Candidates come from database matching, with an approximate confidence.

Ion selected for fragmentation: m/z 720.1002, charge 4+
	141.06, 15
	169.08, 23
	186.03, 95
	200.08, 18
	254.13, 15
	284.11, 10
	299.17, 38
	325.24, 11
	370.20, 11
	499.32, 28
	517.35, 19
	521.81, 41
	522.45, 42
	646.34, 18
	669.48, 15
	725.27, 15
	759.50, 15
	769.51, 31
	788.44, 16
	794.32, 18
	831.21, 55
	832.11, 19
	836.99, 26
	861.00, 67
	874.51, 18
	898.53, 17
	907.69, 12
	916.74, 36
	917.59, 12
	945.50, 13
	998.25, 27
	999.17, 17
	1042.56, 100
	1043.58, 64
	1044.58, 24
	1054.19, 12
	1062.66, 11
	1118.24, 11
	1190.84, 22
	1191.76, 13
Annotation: 517.35 y_4 | 646.34 y_5 | 759.50 y_6 | 874.51 y_7 | 945.50 y_8 | 1042.56 y_9 | 521.81 y_9^2 | 916.74 y_16^2 | 998.25 y_17^2 | 1190.84 y_20^2 | 794.32 y_20^3 | 836.99 y_21^3 | 186.03 b_2 | 299.17 b_3 | 370.20 b_4 | 499.32 y_4-18 | 907.69 y_16-18^2 | 169.08 b_2-17 | 1043.58 y_9 iso1
What it could be:
- ANIAQEQQYGSHEEHLPADLETLQR (99%)
Modifications: none; Intensity explained: 58%; Bonds covered: 12 of 24; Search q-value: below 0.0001; Source protein: Gap junction gamma-1 protein (Gjc1, P28229); Taxon: Mus musculus; Precursor neutral mass: 2876.372 Da; Order not shown by the fragments: A1-N2, E6-Q8, G10-L16, T22-R25

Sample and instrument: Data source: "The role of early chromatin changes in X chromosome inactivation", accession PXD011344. The sample analysed here came from Mus musculus. Conditions of this sample: strain: TX1072 female embryonic stem cell line or derived clone; material: embryonic stem cell nuclear extract; extract: anti-FLAG immunoprecipitation, on-bead digest. The proteins had been digested by trypsin. Precursors were fragmented using HCD; instrument: Orbitrap Fusion. Fragment m/z values are accurate only to about 0.5.